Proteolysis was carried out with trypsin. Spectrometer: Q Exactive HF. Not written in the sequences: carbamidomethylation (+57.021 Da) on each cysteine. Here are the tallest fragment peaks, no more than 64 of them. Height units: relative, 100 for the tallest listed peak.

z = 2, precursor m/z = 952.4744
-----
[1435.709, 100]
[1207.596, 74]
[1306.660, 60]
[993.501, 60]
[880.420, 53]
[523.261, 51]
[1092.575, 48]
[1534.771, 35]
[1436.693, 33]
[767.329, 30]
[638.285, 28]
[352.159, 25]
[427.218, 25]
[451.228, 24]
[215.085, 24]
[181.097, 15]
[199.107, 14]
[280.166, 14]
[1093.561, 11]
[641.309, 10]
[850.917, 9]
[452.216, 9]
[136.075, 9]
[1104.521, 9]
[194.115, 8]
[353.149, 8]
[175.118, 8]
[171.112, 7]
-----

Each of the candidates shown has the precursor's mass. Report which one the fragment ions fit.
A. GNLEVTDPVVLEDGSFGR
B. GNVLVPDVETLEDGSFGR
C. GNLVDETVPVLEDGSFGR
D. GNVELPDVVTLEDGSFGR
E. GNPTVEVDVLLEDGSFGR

E
Matched fragment ions of the b and y series: 5 for A, 5 for B, 5 for C, 5 for D and 11 for E.

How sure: secure, 99%
Assigned peaks: 171.112 = internal-PT-CO; 175.118 = y1; 181.097 = internal-PT-H2O; 199.107 = internal-PT; 352.159 = b4-H2O; 353.149 = b4-NH3; 427.218 = internal-PTVE; 451.228 = b5-H2O; 452.216 = b5-NH3; 523.261 = y5; 638.285 = y6; 641.309 = internal-PTVEVD; 767.329 = y7; 880.420 = y8; 993.501 = y9; 1092.575 = y10; 1207.596 = y11; 1306.660 = y12; 1435.709 = y13; 1534.771 = y14